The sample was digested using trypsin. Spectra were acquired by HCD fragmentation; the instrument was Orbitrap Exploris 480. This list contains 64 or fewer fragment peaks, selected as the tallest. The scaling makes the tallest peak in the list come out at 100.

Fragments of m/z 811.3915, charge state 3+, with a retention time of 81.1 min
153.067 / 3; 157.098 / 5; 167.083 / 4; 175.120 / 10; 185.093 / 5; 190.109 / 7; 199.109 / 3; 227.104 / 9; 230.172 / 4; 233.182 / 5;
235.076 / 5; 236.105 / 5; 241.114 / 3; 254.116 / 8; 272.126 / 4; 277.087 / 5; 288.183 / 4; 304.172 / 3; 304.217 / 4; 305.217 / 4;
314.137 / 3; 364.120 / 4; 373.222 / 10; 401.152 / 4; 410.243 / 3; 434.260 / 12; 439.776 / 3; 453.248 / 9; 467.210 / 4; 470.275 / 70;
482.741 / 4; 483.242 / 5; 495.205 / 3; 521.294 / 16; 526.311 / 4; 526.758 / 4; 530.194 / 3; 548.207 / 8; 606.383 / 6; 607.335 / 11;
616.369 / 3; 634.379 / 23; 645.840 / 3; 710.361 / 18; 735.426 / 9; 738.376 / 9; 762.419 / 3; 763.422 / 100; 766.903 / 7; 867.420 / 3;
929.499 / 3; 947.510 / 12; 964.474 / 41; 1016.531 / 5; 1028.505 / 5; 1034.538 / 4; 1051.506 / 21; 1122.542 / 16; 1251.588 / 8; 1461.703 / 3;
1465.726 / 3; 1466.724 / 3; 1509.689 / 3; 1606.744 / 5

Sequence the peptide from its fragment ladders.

The uncharged mass of the precursor at m/z 811.3915 (3+) is 2431.153 Da.

Reading from the C-terminal end, the y series starts at water plus a proton (19.018):
y1 175.120: +156.102 = R
y3 373.222: +198.102 = maybe P + T; order not shown
y4 470.275: +97.053 = P
y5 607.335: +137.060 = H
y6 738.376: +131.041 = M
y7 867.420: +129.044 = E
y8 964.474: +97.054 = P
y9 1051.506: +87.032 = S
y10 1122.542: +71.036 = A
y11 1251.588: +129.046 = E
From the final y ion to the full peptide (MH+): 1180.57 = a gap, not read here

The b-ion series, read from the N-terminus, with a start of 1.007 (one proton):
b1 434.260: +433.253 = E with the terminal +304.21
b2 521.294: +87.034 = S
b3 634.379: +113.085 = L/I
b4 763.422: +129.043 = E
b6 947.510: +184.088 = maybe P + S; order not shown
b7 1034.538: +87.028 = S

Joining the ladders at b 1034.538 and y 1251.588: 147.04 = M(+15.99)

Partial sequence: (tmtpro)-ESLE[184.088]SM(ox)EASPEMHP[198.102]R. Any L could be I.

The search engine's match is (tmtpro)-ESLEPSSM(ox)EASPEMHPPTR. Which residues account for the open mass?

184.088 = PS (calculated 184.085)
198.102 = PT (calculated 198.100)
Whole peptide: calculated 2431.132 Da, measured 2431.153.

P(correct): 99%
Assignments:
internal PS-CO 157.098
internal PS-H2O 167.083
y1+ 175.120
internal PS 185.093
internal PT 199.109
internal EP 227.104
internal SM(ox) 235.076
internal PSS-H2O 254.116
internal PSS 272.126
internal M(ox)E 277.087
y5++ 304.172
intact tag 305.217
internal EPS 314.137
internal SM(ox)E 364.120
y3+ 373.222
b1+ 434.260
y4-NH3+ 453.248
y4+ 470.275
y8++ 482.741
internal PEMH 495.205
b2+ 521.294
internal PSSM(ox)E 548.207
a3+ 606.383
y5+ 607.335
b3-H2O+ 616.369
b3+ 634.379
a4+ 735.426
y6+ 738.376
b4+ 763.422
y7+ 867.420
b6-H2O+ 929.499
b6+ 947.510
y8+ 964.474
b7-H2O+ 1016.531
b7+ 1034.538
y9+ 1051.506
y10+ 1122.542
y11+ 1251.588